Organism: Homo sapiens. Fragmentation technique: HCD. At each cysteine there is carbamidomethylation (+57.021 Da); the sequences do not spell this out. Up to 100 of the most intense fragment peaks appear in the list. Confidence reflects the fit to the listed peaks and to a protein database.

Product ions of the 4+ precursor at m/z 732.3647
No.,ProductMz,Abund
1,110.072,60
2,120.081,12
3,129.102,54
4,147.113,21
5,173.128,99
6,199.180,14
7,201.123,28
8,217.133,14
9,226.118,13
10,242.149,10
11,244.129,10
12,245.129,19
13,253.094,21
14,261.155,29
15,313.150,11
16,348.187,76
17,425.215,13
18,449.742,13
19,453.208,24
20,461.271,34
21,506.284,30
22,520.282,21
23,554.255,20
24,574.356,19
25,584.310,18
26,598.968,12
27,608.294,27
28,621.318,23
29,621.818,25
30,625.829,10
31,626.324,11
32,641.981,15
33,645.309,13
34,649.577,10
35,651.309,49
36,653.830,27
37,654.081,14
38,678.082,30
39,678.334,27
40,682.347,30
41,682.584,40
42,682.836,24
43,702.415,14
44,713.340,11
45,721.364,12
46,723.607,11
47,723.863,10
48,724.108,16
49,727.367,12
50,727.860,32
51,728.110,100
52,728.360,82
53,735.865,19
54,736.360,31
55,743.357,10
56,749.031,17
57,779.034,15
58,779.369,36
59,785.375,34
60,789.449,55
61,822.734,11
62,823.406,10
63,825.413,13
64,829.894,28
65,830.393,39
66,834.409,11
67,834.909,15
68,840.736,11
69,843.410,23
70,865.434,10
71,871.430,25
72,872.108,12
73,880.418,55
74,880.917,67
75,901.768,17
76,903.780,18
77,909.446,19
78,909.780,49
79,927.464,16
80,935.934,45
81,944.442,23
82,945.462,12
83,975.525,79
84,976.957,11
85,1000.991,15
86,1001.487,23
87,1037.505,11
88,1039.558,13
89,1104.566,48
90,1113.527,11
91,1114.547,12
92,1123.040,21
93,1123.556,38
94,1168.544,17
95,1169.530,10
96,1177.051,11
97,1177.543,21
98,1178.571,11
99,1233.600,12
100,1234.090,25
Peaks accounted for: immonium H at 110.07, immonium F at 120.08, y1-18 at 129.10, y1 at 147.11, a2 at 173.13, b2 at 201.12, internal PF-28 at 217.13, internal LQ at 242.15, y2-17 at 244.13, internal PF at 245.13, internal DH at 253.09, y2 at 261.16, y3 at 348.19, a4 at 425.22, b4 at 453.21, y4 at 461.27, b9^2 at 520.28, b5 at 554.26, y5 at 574.36, b10^2 at 584.31, b16^3 at 608.29, y10^2 at 621.32, y10^2+i at 621.82, b11-18^2 at 625.83, b11-17^2 at 626.32, b17^3 at 651.31, b6 at 682.35, y6 at 702.42, b18^3 at 713.34, p-18^4 at 727.86, p-17^4 at 728.11, p-17^4+i at 728.36, b13^2 at 735.87, y19^3 at 749.03, b14^2 at 779.37, y7 at 789.45, b21^3 at 822.73, y21^3 at 825.41, y14^2 at 829.89, y14^2+i at 830.39, b15-18^2 at 834.41, b15-17^2 at 834.91, b15^2 at 843.41, y15^2 at 880.42, y15^2+i at 880.92, y23^3 at 909.45, y23^3+i at 909.78, y16-17^2 at 935.93, y16^2 at 944.44, y8 at 975.53, y17^2 at 1000.99, y17^2+i at 1001.49, b9 at 1039.56, y9 at 1104.57, y19-17^2 at 1114.55, y19^2 at 1123.04, b20-17^2 at 1168.54, b20^2 at 1177.05, b20^2+i at 1177.54, y20-17^2 at 1178.57, b21^2 at 1233.60
Proposed peptides:
1) SLDHTKPFLQTSDSQHEWSQLLSNK, probability 0.99
Mods: none
Error: +1.4 ppm
Backbone bonds with an ion: 20 of 24
From protein: Kinesin-like protein KIF6 (KIF6, Q6ZMV9)
Position in protein: 702-726
Organism: Homo sapiens
Neutral mass: 2925.430 Da
Order not shown by the fragments: S1-L2, D3-H4, P7-F8, S12-D13